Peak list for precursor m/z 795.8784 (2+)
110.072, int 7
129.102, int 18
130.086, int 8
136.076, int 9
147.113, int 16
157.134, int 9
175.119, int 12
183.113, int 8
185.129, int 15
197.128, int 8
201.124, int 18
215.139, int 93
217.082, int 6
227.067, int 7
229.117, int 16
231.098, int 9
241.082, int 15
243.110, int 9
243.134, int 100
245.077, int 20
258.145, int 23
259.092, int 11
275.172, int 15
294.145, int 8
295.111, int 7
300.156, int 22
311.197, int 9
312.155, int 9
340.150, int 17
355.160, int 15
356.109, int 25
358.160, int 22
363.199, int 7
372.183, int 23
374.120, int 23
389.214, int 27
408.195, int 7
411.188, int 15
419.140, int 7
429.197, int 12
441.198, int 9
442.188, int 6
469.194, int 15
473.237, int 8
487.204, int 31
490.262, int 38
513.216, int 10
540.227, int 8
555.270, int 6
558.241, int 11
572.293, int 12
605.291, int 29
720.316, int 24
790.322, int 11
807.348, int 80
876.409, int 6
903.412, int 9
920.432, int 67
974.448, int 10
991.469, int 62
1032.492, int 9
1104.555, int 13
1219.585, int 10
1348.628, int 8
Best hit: LEEDLALSDDTNQK - near certain, 99%
Modified residues: none
Chemical formula: C65H107N17O29
Calculated mass: 1589.7421 Da
Matched intensity: 82%
Cleavages seen: 12 of 13
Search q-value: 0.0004
Fragment matches: [(147.113, "y1"), (275.172, "y2"), (389.214, "y3"), (490.262, "y4"), (605.291, "y5"), (720.316, "y6"), (807.348, "y7"), (920.432, "y8"), (991.469, "y9"), (1104.555, "y10"), (1219.585, "y11"), (1348.628, "y12"), (243.134, "b2"), (487.204, "b4"), (129.102, "y1-H2O"), (130.086, "y1-NH3"), (258.145, "y2-NH3"), (473.237, "y4-NH3"), (790.322, "y7-NH3"), (903.412, "y8-NH3"), (974.448, "y9-NH3"), (469.194, "b4-H2O"), (215.139, "a2"), (157.134, "internal-LA-CO"), (183.113, "internal-LS-H2O"), (185.129, "internal-LA"), (201.124, "internal-LS"), (217.082, "internal-DT"), (227.067, "internal-ED-H2O"), (229.117, "internal-DL"), (231.098, "internal-EE-CO"), (241.082, "internal-EE-H2O"), (243.110, "internal-NQ"), (245.077, "internal-ED"), (259.092, "internal-EE"), (300.156, "internal-DLA"), (340.150, "internal-EDL-H2O"), (356.109, "internal-EED-H2O"), (358.160, "internal-EDL"), (374.120, "internal-EED"), (419.140, "internal-SDDT"), (429.197, "internal-EDLA")]

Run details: The study covers Spodoptera frugiperda and Trichoplusia ni. The sample: strain: Sf21; material: cells; extract: tryptic peptides, high pH reversed-phase prefractionated; method: MaxQuant Andromeda peak list, HCD FTMS. Cleavage enzyme: trypsin. The peak lists were processed by MaxQuant, which moves fragments of known charge to their 1+ m/z.